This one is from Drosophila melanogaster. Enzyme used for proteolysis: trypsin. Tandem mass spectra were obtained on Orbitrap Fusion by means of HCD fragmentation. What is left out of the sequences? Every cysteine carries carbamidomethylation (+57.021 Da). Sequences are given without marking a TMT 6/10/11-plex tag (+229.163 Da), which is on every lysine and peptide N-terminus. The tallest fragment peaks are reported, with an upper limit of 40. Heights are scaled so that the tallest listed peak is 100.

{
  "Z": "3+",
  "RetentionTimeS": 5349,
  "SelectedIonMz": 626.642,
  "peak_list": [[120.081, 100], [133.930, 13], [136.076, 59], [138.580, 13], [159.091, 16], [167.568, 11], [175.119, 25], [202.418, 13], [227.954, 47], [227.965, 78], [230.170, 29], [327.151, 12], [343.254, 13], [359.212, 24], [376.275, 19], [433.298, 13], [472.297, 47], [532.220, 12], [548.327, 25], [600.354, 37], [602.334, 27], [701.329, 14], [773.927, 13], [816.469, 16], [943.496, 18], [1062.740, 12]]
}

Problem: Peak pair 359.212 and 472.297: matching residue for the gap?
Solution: Difference 113.085, in line with leucine or isoleucine (L/I) (residue mass 113.084).

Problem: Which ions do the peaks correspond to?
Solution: y1 +R 175.119, y5 701.329, b1 +E 359.212, b2 +L 472.297, b3 +Q 600.354, b6 +LDD 943.496, Imm-F 120.081, Imm-Y 136.076, intact tag 230.170

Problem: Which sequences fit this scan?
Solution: ELQLDDFSSYFER (99%)

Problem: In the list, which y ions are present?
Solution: y1 and y5.

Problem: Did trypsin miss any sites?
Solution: None.